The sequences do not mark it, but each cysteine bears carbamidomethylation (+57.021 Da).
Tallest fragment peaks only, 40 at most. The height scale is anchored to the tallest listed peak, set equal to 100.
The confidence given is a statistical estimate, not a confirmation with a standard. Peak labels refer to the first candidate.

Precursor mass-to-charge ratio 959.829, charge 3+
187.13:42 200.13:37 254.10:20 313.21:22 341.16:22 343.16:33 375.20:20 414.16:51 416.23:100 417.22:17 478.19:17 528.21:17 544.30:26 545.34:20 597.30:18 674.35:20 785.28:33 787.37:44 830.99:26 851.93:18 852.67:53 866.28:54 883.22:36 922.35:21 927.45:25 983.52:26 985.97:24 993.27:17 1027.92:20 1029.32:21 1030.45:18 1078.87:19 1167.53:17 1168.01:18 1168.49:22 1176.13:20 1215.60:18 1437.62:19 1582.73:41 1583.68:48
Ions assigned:
187.13 → a2
343.16 → b3
414.16 → b4
416.23 → y4
417.22 → y4 iso1
528.21 → y14+++
544.30 → y5
787.37 → y7
983.52 → y9
1168.01 → b20++
1176.13 → y20++
1582.73 → y14
1583.68 → y14 iso1
Proposed sequence: TLQAIQYVQIHPNEVCPVGWKPGDK (probable)
Modifications: only the fixed ones
Theoretical neutral mass: 2876.4643 Da
Bonds covered: 8 of 24
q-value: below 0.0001
Protein match: thioredoxin-dependent peroxiredoxin (Tery_0235, Q119V1)
Position in protein: 158-182
Protein's organism: Trichodesmium erythraeum
Order not shown by the fragments: T1-Q3, Q6-H11, P12-C16, P17-V18, G19-W20, P22-K25

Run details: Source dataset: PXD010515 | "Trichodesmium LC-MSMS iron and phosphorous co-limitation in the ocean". Biological source: Trichodesmium erythraeum IMS101. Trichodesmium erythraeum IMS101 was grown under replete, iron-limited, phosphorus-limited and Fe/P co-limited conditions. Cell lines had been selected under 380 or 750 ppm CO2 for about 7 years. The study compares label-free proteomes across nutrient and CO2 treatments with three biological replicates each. The sample was digested using trypsin. Instrument: Orbitrap Fusion. Fragment tolerance: 0.5 m/z.